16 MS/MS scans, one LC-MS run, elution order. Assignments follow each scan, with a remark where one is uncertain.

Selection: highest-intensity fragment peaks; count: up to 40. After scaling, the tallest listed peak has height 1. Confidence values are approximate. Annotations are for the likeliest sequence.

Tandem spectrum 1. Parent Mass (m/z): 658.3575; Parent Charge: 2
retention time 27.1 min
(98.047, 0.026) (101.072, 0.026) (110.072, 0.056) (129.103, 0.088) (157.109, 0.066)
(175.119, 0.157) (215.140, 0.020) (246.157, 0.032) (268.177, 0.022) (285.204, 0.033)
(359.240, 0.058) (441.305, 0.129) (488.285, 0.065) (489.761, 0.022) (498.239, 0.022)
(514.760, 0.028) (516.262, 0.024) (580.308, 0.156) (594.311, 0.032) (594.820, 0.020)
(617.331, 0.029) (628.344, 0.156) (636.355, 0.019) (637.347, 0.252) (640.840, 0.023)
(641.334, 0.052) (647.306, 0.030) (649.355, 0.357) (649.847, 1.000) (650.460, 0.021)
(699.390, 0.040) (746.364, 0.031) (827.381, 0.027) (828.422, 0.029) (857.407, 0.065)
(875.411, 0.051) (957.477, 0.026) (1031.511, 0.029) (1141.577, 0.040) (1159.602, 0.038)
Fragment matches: imm. Q = 101.072 | y1-H2O = 157.109 | y1 = 175.119 | y4 = 488.285 | y10^2 = 580.308 | y5 = 617.331 | prec-H2O^2 = 649.355 | prec-NH3^2 = 649.847 | b6 = 699.390 | y6 = 746.364 | b7 = 828.422 | b10 = 1141.577 | y10 = 1159.602
Suggested sequence: RQVSVEEAKNR
ID confidence: 0.70
Next best: ELRGRSEAEIR (prob. 0.05)

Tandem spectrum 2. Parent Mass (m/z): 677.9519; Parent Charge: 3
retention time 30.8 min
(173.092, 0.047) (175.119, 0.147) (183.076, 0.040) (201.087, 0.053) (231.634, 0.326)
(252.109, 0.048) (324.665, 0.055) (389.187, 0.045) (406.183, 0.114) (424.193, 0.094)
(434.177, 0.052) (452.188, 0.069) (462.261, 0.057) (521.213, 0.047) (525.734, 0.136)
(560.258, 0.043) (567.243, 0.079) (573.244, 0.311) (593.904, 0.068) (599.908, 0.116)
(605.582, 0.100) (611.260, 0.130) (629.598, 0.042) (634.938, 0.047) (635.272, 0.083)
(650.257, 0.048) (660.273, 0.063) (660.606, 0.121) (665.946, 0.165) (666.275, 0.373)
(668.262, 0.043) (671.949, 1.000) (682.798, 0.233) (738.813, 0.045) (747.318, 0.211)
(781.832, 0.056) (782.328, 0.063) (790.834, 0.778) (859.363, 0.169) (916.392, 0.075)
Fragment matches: a2 = 173.092 | y1 = 175.119 | b2-H2O = 183.076 | b2 = 201.087 | y3^2 = 231.634 | internal NH = 252.109 | y5^2 = 324.665 | y6^2 = 389.187 | a4 = 424.193 | b4-H2O = 434.177 | b4 = 452.188 | y3 = 462.261 | b5-H2O = 521.213 | y9^2 = 525.734 | y4-NH3 = 560.258 | y15^3 = 573.244 | y16^3 = 611.260 | y17^3 = 634.938 | y17^3+i = 635.272 | b6-H2O = 650.257 | b6 = 668.262 | prec-H2O^3 = 671.949 | y12^2 = 682.798 | y13^2 = 747.318 | y14-H2O^2 = 781.832 | y14-NH3^2 = 782.328 | y14^2 = 790.834 | y15^2 = 859.363 | y16^2 = 916.392
Suggested sequence: EANHSEGQEGSEEADMRR
ID confidence: 0.99
Next best: none found

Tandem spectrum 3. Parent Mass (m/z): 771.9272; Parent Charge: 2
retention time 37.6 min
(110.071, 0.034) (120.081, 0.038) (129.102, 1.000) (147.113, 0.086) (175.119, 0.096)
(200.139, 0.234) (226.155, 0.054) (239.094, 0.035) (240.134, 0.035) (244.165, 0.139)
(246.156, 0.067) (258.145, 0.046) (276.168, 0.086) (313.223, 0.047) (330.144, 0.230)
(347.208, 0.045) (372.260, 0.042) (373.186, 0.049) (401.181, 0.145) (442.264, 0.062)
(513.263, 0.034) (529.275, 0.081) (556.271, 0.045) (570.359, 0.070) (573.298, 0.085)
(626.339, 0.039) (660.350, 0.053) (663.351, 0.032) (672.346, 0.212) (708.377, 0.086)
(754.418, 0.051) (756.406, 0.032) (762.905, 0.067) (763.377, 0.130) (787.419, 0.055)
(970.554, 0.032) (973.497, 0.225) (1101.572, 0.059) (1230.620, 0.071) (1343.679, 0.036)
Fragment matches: y1 = 175.119 | b2 = 200.139 | y2 = 246.156 | b3 = 313.223 | b4 = 442.264 | y5-NH3 = 556.271 | b5 = 570.359 | y5 = 573.298 | y12-H2O^2 = 663.351 | b9 = 970.554 | y9 = 973.497 | y11 = 1230.620
Suggested sequence: KAIEKGETLPTEAR
ID confidence: 0.99
Next best: none found

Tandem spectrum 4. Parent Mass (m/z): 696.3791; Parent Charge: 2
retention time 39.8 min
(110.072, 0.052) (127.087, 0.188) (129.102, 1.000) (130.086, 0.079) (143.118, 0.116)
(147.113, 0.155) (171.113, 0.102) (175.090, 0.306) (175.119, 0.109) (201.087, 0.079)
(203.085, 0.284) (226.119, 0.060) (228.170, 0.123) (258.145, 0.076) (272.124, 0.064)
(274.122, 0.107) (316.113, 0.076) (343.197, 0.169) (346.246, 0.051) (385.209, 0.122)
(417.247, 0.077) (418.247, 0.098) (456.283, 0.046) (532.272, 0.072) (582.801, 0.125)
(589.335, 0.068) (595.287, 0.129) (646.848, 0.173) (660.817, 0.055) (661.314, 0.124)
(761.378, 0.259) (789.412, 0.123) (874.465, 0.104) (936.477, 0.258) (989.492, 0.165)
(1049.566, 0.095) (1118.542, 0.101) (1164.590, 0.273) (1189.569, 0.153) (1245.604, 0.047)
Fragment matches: y1-H2O = 129.102 | y1-NH3 = 130.086 | y1 = 147.113 | b2 = 228.170 | y2-NH3 = 258.145 | b3 = 343.197 | b4 = 456.283 | y4 = 532.272 | y9^2 = 582.801 | y10^2 = 646.848 | y5 = 661.314 | y6 = 789.412 | y7 = 936.477 | y8 = 1049.566 | y9 = 1164.590
Suggested sequence: VKDIFKEEQQK
ID confidence: 0.99
Next best: none found

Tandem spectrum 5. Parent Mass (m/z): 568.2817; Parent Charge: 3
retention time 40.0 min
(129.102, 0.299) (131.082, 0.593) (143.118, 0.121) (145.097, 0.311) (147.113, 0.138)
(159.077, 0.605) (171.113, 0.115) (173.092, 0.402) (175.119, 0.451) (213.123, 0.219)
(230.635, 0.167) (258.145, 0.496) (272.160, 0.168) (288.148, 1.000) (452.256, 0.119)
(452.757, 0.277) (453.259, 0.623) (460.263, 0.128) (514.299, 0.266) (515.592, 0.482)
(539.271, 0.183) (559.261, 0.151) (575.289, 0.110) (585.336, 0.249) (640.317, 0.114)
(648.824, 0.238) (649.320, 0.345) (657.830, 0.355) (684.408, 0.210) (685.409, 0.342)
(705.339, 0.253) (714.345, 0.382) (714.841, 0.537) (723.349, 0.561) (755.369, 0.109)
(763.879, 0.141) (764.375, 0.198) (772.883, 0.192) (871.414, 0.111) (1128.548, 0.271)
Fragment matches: a2 = 131.082 | internal AV-CO = 143.118 | b2 = 159.077 | internal AV = 171.113 | y1 = 175.119 | y3^2 = 230.635 | b3 = 258.145 | y4^2 = 288.148 | y3 = 460.263 | y13^3 = 515.592 | y14^3 = 539.271 | y4 = 575.289 | y11-H2O^2 = 648.824 | y11-NH3^2 = 649.320 | y11^2 = 657.830 | y12-H2O^2 = 714.345 | y12-NH3^2 = 714.841 | y12^2 = 723.349 | y13-H2O^2 = 763.879 | y13-NH3^2 = 764.375 | y13^2 = 772.883 | b11 = 1128.548
Suggested sequence: SAVMSGNRPLDDRER
ID confidence: 0.90
Next best: none found

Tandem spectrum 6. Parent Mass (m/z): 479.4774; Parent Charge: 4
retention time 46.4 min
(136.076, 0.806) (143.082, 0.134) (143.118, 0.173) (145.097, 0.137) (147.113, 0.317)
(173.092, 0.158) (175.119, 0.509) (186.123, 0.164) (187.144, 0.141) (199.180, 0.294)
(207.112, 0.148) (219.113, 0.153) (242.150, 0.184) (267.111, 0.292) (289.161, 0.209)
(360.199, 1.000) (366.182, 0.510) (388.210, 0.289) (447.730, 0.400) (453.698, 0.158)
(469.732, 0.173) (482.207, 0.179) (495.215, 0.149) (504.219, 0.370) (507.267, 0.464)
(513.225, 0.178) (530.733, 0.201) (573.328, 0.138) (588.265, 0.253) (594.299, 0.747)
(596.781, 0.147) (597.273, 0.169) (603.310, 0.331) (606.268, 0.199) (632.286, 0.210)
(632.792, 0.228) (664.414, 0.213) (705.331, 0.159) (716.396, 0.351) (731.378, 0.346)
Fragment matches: imm. Y = 136.076 | y1 = 175.119 | internal FA = 219.113 | y2 = 289.161 | y3 = 360.199 | b8-H2O^2 = 453.698 | b9-H2O^2 = 504.219 | y4 = 507.267 | b9^2 = 513.225 | b11-H2O^2 = 588.265 | y5 = 594.299 | b11^2 = 597.273 | y6-NH3 = 705.331
Suggested sequence: EGYVSHHNTPAQSFANR
ID confidence: 0.90
Next best: none found

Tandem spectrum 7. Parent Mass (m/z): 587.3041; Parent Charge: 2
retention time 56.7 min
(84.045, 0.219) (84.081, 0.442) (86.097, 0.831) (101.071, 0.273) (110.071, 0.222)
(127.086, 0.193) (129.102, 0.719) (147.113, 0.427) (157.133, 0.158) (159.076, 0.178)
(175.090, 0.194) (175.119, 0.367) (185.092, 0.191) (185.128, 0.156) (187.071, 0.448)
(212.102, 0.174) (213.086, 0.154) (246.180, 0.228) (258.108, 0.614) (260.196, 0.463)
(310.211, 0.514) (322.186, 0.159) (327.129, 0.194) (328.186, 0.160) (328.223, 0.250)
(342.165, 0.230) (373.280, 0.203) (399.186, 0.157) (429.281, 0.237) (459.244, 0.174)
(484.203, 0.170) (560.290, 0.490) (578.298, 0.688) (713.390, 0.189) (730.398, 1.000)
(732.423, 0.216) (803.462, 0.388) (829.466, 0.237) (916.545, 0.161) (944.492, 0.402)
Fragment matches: imm. Q-NH3 = 84.045 | imm. L/I = 86.097 | a1 = 101.071 | imm. H = 110.071 | y1 = 175.119 | b2-H2O = 212.102 | b2-NH3 = 213.086 | y2 = 322.186 | b3-H2O = 327.129 | y5-H2O^2 = 328.186 | y3 = 459.244 | b5-NH3 = 484.203 | y4 = 560.290 | prec-H2O^2 = 578.298 | y6 = 730.398 | y7 = 829.466 | y8 = 944.492
Suggested sequence: QTDVGITHFR
ID confidence: 0.99
Next best: none found

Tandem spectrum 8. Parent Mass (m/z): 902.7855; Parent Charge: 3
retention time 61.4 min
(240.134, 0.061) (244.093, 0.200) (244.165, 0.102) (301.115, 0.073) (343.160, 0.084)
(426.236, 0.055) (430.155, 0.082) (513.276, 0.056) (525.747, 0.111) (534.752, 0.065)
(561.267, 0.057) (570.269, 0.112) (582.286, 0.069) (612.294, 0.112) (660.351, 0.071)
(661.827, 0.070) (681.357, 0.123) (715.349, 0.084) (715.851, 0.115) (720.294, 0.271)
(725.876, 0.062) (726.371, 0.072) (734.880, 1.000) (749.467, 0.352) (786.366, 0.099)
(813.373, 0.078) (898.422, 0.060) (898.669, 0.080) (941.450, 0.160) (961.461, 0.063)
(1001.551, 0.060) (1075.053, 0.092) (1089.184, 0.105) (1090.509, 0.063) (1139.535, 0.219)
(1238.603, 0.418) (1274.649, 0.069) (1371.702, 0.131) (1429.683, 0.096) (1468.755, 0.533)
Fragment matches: internal NE = 244.093 | b3 = 301.115 | internal ASPS = 343.160 | internal EKPA = 426.236 | b4 = 430.155 | b11-H2O^2 = 525.747 | b11^2 = 534.752 | b12-H2O^2 = 561.267 | b12^2 = 570.269 | y14-H2O^2 = 725.876 | y14-NH3^2 = 726.371 | y14^2 = 734.880 | y7 = 749.467 | b8 = 813.373 | y9 = 1001.551 | y22^2 = 1075.053 | b12 = 1139.535 | b13 = 1238.603 | y12 = 1274.649 | y13 = 1371.702 | y14 = 1468.755
Suggested sequence: GNEEKPASPSAAVPPGTDHDPHGLVVK
ID confidence: 0.90
Next best: none found

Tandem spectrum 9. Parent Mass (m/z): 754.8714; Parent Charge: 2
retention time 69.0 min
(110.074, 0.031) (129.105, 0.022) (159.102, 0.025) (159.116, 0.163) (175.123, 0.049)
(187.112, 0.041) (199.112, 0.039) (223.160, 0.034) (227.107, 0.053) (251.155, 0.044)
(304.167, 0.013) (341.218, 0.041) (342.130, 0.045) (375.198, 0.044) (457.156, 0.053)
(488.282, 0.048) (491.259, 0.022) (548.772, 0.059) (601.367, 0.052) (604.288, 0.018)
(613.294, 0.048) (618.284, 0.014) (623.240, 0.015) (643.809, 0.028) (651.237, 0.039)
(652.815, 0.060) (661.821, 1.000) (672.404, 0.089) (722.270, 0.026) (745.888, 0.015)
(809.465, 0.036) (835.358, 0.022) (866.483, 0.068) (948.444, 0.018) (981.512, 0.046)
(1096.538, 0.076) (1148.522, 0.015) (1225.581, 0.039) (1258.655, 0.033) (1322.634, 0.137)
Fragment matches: internal PED = 342.130 | y3 = 375.198 | internal PEDD = 457.156 | y4 = 488.282 | y9^2 = 491.259 | y10^2 = 548.772 | y5 = 601.367 | y11-H2O^2 = 604.288 | y11^2 = 613.294 | internal PEDDGH = 651.237 | y12-H2O^2 = 652.815 | y12^2 = 661.821 | y6 = 672.404 | y7 = 809.465 | y8 = 866.483 | y9 = 981.512 | y10 = 1096.538 | y11 = 1225.581 | y12 = 1322.634
Suggested sequence: SVPEDDGHALLAER
ID confidence: 0.99
Next best: none found

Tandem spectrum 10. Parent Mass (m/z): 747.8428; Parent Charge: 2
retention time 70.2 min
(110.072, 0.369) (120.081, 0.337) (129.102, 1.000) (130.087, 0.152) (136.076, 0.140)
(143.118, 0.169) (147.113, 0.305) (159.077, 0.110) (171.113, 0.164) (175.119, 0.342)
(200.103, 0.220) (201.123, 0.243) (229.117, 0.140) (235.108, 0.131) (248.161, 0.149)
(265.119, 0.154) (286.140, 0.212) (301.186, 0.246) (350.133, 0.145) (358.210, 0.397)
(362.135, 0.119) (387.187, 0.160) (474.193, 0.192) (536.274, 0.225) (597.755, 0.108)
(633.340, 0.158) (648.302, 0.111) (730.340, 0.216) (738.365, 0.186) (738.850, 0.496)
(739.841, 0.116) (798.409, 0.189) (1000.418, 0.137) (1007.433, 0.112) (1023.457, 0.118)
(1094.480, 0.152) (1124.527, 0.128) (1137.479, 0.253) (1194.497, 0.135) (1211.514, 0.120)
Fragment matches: imm. H = 110.072 | imm. F = 120.081 | y1-H2O = 129.102 | y1-NH3 = 130.087 | y1 = 147.113 | y3 = 301.186 | y4 = 358.210 | b4 = 474.193 | b10^2 = 597.755 | prec-H2O^2 = 738.850 | b8 = 1000.418 | b9 = 1137.479 | b10 = 1194.497
Suggested sequence: RSDDMFTFHGPGK
ID confidence: 0.90
Next best: none found

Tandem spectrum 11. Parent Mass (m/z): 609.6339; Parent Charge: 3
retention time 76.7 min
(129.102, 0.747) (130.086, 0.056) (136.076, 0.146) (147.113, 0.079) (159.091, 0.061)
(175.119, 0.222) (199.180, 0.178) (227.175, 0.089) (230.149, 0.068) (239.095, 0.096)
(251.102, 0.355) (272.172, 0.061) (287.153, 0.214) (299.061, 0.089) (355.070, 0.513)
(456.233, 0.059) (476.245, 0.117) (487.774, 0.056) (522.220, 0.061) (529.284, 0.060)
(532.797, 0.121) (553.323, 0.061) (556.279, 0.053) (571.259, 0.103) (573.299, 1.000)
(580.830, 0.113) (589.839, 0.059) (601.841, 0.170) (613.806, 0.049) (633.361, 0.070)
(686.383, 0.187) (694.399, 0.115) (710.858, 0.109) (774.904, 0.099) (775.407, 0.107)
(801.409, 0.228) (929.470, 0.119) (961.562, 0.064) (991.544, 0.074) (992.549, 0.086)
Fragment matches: imm. Y = 136.076 | y1 = 175.119 | internal TK = 230.149 | a2 = 251.102 | y5^2 = 287.153 | y8-H2O^2 = 456.233 | y4 = 476.245 | b4 = 522.220 | y9^2 = 529.284 | b9^2 = 571.259 | y5 = 573.299 | y6 = 686.383 | y12^2 = 710.858 | y13^2 = 774.904 | y13^2+i = 775.407 | y7 = 801.409 | y8 = 929.470
Suggested sequence: DYKDFTKQDLPTAER
ID confidence: 0.99
Next best: none found

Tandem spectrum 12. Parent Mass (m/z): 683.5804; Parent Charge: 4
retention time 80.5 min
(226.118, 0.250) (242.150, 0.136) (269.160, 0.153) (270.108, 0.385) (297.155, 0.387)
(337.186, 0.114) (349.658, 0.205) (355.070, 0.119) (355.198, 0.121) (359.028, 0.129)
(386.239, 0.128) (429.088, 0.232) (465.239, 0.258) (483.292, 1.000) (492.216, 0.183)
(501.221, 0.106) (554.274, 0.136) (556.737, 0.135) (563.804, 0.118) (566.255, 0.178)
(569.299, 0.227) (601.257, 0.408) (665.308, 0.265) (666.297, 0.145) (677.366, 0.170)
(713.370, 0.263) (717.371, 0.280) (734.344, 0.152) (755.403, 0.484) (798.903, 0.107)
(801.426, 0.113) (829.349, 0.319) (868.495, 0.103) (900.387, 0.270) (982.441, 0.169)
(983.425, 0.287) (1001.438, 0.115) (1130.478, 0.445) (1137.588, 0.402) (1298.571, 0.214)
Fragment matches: internal QP = 226.118 | y5^2 = 242.150 | internal PGD = 270.108 | internal APAG = 297.155 | internal PAPA = 337.186 | b6^2 = 349.658 | y4 = 386.239 | y5 = 483.292 | b9-H2O^2 = 492.216 | b9^2 = 501.221 | b10-H2O^2 = 556.737 | y12^2 = 569.299 | b5 = 601.257 | y16^2 = 717.371 | y8 = 755.403 | b7 = 829.349 | y9 = 868.495 | b8 = 900.387 | b9-H2O = 983.425 | b9 = 1001.438 | b10 = 1130.478 | y12 = 1137.588 | b12 = 1298.571
Suggested sequence: DRAEEPMATEPAPAGAPGDLGSQPPAAK
ID confidence: 0.90
Next best: none found

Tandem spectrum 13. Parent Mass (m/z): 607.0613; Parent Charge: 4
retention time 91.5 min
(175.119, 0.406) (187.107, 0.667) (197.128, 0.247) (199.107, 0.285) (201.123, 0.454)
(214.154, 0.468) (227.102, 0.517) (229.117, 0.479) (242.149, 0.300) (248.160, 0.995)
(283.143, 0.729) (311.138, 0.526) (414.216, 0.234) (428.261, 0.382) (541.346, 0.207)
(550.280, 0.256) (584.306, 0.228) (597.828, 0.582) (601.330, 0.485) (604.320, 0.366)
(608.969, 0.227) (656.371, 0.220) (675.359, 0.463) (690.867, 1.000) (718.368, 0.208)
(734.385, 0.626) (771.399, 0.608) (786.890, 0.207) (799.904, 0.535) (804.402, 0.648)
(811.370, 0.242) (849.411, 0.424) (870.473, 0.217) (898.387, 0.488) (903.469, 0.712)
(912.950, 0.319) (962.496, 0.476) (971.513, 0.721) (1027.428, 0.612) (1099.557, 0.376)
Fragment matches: y2 = 248.160 | b7^2 = 414.216 | y9^2 = 550.280 | b5-NH3 = 584.306 | b5 = 601.330 | y16^3 = 608.969 | y12^2 = 690.867 | y6 = 718.368 | y13^2 = 734.385 | y14^2 = 799.904 | y7 = 849.411 | y16^2 = 912.950 | y8 = 962.496 | y9 = 1099.557
Suggested sequence: KKESQPEMSPALHLMQNLDTK
ID confidence: 0.90
Next best: none found

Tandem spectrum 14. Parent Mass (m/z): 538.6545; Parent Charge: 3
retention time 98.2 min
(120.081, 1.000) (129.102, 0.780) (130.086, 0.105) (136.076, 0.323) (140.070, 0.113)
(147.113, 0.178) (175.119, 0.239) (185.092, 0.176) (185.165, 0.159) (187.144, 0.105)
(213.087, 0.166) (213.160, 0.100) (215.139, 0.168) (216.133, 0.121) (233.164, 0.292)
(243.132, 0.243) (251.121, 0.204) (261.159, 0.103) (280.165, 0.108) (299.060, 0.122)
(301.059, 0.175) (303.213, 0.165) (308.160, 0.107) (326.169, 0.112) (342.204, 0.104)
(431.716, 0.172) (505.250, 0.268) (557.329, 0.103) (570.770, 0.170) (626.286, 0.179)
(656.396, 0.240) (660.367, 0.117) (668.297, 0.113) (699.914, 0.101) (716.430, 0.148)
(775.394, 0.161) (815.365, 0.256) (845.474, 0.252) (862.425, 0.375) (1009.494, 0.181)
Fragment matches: y1-H2O = 129.102 | y1-NH3 = 130.086 | y1 = 147.113 | b2 = 216.133 | b5 = 557.329 | b6 = 656.396 | y12^2 = 699.914 | y6 = 716.430 | y7 = 845.474
Suggested sequence: SKLVEVIEEVNKVK
ID confidence: 0.90
Next best: none found
Apparently also in the isolation window: ETLEMFSDDIEKR [z=3] - y1 = 175.119 | y2 = 303.213 | y5 = 660.367 | y6 = 775.394 | y7 = 862.425 | y8 = 1009.494

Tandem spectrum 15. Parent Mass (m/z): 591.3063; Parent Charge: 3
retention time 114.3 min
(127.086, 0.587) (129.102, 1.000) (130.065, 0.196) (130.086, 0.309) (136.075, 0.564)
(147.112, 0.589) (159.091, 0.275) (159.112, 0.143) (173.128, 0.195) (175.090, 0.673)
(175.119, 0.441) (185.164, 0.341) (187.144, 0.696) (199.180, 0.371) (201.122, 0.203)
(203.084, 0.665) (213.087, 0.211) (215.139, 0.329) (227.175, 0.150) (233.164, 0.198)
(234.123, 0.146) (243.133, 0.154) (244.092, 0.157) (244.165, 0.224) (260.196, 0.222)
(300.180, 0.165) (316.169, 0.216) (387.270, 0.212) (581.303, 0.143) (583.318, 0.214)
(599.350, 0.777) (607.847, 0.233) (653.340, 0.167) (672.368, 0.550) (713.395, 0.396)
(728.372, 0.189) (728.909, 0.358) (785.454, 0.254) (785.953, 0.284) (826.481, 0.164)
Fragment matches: imm. W = 159.091 | y1 = 175.119 | a2 = 187.144 | b2 = 215.139 | y5^2 = 300.180 | y3 = 387.270 | y5 = 599.350 | y6 = 713.395 | y7 = 826.481
Suggested sequence: TLNEWSSQINPDLVR
ID confidence: 0.90
Next best: none found

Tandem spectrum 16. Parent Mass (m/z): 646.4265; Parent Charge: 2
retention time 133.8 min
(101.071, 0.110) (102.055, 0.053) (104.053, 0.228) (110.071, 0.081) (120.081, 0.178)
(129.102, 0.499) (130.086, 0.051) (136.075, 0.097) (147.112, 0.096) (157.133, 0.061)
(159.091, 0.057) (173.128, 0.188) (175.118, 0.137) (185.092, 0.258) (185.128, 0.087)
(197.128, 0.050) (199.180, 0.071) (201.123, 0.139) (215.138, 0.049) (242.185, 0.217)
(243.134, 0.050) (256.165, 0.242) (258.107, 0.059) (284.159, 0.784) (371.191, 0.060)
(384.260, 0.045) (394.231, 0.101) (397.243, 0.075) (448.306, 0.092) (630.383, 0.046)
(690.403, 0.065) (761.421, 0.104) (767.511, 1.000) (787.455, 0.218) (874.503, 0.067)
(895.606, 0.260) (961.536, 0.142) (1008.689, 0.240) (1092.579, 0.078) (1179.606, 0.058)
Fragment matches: y1 = 175.118 | b2 = 185.092 | internal PV = 197.128 | internal LK = 242.185 | a3 = 256.165 | b3 = 284.159 | y7^2 = 384.260 | b4 = 397.243 | y8^2 = 448.306 | y7 = 767.511 | y8 = 895.606 | y9 = 1008.689
Suggested sequence: (ac)-AAVLKPVLLGLR
ID confidence: 0.90
Next best: none found
Apparently also in the isolation window: LSMSLMEQLLK [z=2] - y1 = 147.112 | b2 = 201.123 | y5 = 630.383 | y6 = 761.421 | y7 = 874.503 | y8 = 961.536 | y9 = 1092.579 | y10 = 1179.606

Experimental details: Species in the dataset: Homo sapiens and Mus musculus. Digestion protease: trypsin. These spectra were measured on Q Exactive.